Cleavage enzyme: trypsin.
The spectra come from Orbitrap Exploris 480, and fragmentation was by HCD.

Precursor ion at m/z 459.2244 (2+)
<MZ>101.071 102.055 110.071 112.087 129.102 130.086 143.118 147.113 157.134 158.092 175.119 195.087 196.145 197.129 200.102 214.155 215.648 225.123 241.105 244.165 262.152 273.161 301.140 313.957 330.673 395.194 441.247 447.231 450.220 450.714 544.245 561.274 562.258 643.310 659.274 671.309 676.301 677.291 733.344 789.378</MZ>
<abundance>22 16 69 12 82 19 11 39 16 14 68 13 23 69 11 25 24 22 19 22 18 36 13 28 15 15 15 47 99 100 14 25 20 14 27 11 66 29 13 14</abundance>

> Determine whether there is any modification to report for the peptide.
No, there is none to report.

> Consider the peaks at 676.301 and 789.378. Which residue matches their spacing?
The gap is 113.077, which matches leucine or isoleucine (L/I), residue mass 113.084.

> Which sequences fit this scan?
QLDNGQSR
ID confidence: 0.99
Could also be: none close

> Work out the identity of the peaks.
a1 (101.071) | imm. R-17 (112.087) | y1-17 (158.092) | y1 (175.119) | a2 (214.155) | b2-17 (225.123) | y2 (262.152) | y7^2 (395.194) | y4 (447.231) | p-18^2 (450.220) | p-17^2 (450.714) | y5-17 (544.245) | y5 (561.274) | y6-17 (659.274) | y6 (676.301) | y7 (789.378)

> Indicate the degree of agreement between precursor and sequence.
Calc. m/z 459.2254, error -2.2 ppm.

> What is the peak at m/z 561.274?
The ion y5 gives the peak at m/z 561.274; it corresponds to the last 5 residues (NGQSR), charge 1+.